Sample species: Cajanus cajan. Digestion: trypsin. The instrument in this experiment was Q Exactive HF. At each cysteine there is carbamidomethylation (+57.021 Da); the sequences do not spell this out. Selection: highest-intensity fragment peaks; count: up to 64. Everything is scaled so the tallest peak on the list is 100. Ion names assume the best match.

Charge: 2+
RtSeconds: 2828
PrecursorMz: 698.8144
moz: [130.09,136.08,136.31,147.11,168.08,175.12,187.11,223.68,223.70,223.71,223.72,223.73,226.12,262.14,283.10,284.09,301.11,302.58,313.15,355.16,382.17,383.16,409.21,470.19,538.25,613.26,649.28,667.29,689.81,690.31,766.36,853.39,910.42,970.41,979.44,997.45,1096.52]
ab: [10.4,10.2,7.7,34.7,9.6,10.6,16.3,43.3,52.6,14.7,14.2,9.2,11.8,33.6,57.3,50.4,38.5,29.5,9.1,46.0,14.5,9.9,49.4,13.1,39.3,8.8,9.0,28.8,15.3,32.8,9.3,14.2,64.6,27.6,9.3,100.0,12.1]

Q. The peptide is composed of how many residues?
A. Residues: 13.

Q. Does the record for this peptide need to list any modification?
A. None.

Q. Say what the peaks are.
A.
147.11: y1
262.14: y2
409.21: y3
538.25: y4
667.29: y5
766.36: y6
853.39: y7
910.42: y8
997.45: y9
1096.52: y10
301.11: b3
130.09: y1-NH3
649.28: y5-H2O
979.44: y9-H2O
168.08: b2-H2O
283.10: b3-H2O
284.09: b3-NH3
382.17: b4-H2O
383.16: b4-NH3
470.19: b5-NH3
613.26: b7-H2O
970.41: b10-H2O
689.81: parent-H2O 2+
187.11: int. VS

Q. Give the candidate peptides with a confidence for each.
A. QGDVSGSVEEFDK
Estimated confidence: very strong

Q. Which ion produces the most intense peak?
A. The peak at m/z 997.45 is the ion y9, which here means the last 9 residues (SGSVEEFDK), charge 1+.

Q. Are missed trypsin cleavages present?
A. Count: 0.

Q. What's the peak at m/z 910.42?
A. Assignment for m/z 910.42: y8, i.e. the last 8 residues (GSVEEFDK), charge 1+.

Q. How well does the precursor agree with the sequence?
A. Against the calculated m/z of 698.8150, the error is -0.8 ppm.